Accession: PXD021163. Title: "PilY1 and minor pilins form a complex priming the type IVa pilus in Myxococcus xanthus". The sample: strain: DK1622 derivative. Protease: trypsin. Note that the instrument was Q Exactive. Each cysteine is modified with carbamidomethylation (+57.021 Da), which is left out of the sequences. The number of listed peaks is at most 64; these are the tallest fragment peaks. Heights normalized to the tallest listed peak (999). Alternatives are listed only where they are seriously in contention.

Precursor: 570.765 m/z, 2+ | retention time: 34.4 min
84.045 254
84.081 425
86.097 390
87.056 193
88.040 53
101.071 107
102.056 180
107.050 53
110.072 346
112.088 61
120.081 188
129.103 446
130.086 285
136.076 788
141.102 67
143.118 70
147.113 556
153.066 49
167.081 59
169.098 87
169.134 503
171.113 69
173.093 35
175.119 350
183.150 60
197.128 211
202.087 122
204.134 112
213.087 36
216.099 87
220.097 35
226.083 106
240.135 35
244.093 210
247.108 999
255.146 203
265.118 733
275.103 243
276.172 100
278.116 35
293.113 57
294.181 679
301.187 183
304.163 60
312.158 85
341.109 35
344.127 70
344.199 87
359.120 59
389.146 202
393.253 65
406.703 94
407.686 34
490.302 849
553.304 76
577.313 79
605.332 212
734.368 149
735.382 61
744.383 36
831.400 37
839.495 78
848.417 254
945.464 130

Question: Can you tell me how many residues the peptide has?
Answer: Residue count: 9.

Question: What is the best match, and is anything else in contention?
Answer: EYNEDPVFK [99%]

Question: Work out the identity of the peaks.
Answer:
147.11,y1
294.18,y2
393.25,y3
490.30,y4
605.33,y5
734.37,y6
848.42,y7
293.11,b2
129.10,y1-18
130.09,y1-17
276.17,y2-18
275.10,b2-18
389.15,b3-18
102.06,a1
265.12,a2
169.13,int PV-28
197.13,int PV
213.09,int DP
216.10,int NE-28
226.08,int NE-18
244.09,int NE
278.12,int YN
312.16,int DPV
341.11,int NED-18
344.20,int PVF
359.12,int NED
84.05,imm(E-18)
84.08,imm(K-17)
87.06,imm(N)
88.04,imm(D)
120.08,imm(F)
136.08,imm(Y)

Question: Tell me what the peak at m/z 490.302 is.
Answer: m/z 490.302: y4, the last 4 residues (PVFK), charge 1+.

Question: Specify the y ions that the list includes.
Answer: y1, y2, y3, y4, y5, y6 and y7.

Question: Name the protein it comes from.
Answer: Lipoprotein (MXAN_7220, Q1CW90), residues 83 to 91.